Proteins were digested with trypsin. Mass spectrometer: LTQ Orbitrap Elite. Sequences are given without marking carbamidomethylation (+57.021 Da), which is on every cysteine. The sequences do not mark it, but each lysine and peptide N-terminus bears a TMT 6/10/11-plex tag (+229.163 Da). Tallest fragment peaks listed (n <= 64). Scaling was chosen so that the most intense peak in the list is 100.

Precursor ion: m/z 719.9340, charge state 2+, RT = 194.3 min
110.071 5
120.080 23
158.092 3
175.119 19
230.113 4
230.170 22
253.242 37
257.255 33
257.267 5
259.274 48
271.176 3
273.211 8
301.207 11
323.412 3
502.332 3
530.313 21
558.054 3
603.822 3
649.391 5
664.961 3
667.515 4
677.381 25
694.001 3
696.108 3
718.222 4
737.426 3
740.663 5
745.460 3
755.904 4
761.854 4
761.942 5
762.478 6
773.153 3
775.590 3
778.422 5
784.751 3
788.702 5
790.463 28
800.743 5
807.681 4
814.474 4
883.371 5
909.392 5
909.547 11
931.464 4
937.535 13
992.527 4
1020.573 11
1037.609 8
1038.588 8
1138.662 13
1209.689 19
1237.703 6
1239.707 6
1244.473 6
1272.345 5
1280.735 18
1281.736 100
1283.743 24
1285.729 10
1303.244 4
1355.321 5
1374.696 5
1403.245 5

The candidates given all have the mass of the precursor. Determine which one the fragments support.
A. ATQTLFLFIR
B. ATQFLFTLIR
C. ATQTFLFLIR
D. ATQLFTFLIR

Selected: B, ATQFLFTLIR.

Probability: 0.99
Annotation:
120.08: Imm-F
158.09: y1-NH3
175.12: y1
230.17: cleaved tag
271.18: y2-NH3
273.21: a1
301.21: b1
502.33: y4
530.31: b3
649.39: y5
677.38: b4
745.46: y6-NH3
762.48: y6
790.46: b5
909.55: y7
937.54: b6
1020.57: b7-H2O
1037.61: y8
1038.59: b7
1138.66: y9